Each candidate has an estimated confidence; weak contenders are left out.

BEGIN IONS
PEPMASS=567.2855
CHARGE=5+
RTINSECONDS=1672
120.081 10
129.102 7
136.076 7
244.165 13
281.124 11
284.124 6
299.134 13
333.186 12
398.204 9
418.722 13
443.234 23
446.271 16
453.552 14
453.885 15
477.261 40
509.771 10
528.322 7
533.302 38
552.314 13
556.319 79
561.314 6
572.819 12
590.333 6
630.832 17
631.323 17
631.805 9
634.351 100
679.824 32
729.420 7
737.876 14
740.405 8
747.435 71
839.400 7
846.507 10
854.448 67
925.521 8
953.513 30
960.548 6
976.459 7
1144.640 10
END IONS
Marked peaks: 244.165: y2; 839.400: y7; 976.459: y8; 679.824: y12(2+); 453.552: y12(3+); 509.771: b9(2+); 630.832: b11(2+); 737.876: b13(2+); 129.102: y1-H2O; 854.448: b8-NH3; 284.124: int. DPA; 120.081: Imm-F; 136.076: Imm-Y; 453.885: y12(3+) isotope
Best match: VTAREKGEFIEVDPADVHYMDVSPK (prob. 90%)
PTMs: none; Chemical formula: C125H194N32O41S; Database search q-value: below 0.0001; Protein match: DNA-directed RNA polymerase subunit beta (rpoB, B2UQY2); Stretches of unproven order: V1-F9, I10-E11, V12-D13, P14-V17, Y19-S23, P24-K25
Probable co-eluting peptide: RANTIPSNVLTSISAR [z=3] - 333.186: y3; 443.234: b4; 446.271: y4; 533.302: y5; 556.319: b5; 634.351: y6; 740.405: b7; 747.435: y7; 846.507: y8; 953.513: b9; 960.548: y9; 1144.640: y11

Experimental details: This sample is of Akkermansia muciniphila ATCC BAA-835 origin. Conditions of this sample: strain: MucT (ATCC BAA-835); material: cells; medium: basal medium; treatment: vehicle control; time: 21 h. Proteolytic enzyme: trypsin. The measurements used Orbitrap Exploris 480 as the mass spectrometer and HCD for fragmentation.